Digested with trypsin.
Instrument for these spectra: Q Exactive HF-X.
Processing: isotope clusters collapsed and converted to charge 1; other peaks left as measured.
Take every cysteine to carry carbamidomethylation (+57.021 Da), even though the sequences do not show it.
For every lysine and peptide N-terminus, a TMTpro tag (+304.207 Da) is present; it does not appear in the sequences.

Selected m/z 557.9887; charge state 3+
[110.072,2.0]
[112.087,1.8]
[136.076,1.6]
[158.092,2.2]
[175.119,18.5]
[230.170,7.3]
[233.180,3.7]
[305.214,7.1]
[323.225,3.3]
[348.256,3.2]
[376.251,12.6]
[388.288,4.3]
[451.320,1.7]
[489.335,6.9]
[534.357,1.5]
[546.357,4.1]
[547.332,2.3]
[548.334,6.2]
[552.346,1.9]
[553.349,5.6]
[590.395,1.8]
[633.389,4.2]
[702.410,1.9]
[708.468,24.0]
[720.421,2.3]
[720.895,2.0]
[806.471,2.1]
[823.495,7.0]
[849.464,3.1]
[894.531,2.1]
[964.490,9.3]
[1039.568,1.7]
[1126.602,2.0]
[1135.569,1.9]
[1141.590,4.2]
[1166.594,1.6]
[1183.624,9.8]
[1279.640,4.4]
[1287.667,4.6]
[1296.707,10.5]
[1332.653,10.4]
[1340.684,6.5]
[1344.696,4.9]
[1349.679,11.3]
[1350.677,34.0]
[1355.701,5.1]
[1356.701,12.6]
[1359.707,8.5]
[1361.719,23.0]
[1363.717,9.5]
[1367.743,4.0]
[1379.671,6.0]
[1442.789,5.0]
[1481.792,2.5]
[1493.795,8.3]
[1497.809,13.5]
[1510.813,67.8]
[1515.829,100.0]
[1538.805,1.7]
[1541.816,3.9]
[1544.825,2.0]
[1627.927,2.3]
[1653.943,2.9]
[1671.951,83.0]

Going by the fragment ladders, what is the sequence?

For the precursor at m/z 557.9887 in charge state 3+, the neutral mass is 1670.944 Da.

y-ion series, C-terminus onward, starting at 19.018 (water plus a proton):
y1 175.119: +156.101 = R
y3 708.468: +533.349 = perhaps K(+304.21) + T (order unknown)
y4 823.495: +115.027 = D
y6 1039.568: +216.073 = perhaps D + T, or E + S (order unknown)
y7 1126.602: +87.034 = S
y8 1183.624: +57.022 = G
y9 1296.707: +113.083 = L/I
From the last y ion to the whole peptide (MH+): 375.24 = A with the terminal +304.21

Start at 1.007 (a proton) and follow the b series from the N-terminus:
b1 376.251: +375.244 = A with the terminal +304.21
b2 489.335: +113.084 = L/I
b3 546.357: +57.022 = G
b4 633.389: +87.032 = S
b5 720.421: +87.032 = S
b6 849.464: +129.043 = E
b7 964.490: +115.026 = D
End of the b ladder to MH+ - H2O: 689.45 = a gap that this step does not resolve

Partial sequence: ALGSSED(533.349 Da)R. Any L could be I.

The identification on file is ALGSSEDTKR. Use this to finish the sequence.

533.349: TK(tmtpro), 533.350 by calculation
Total: 1670.945 Da calculated, 1670.944 Da from the precursor.

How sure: 0.99
What each peak is: 112.087 imm(R-NH3), 158.092 y1-NH3+, 175.119 y1+, 305.214 tag ion, 348.256 a1+, 376.251 b1+, 489.335 b2+, 546.357 b3+, 590.395 y2-NH3+, 633.389 b4+, 702.410 b5-H2O+, 708.468 y3+, 720.421 b5+, 806.471 y4-NH3+, 823.495 y4+, 849.464 b6+, 964.490 b7+, 1039.568 y6+, 1126.602 y7+, 1166.594 y8-NH3+, 1183.624 y8+, 1296.707 y9+, 1671.951 parent+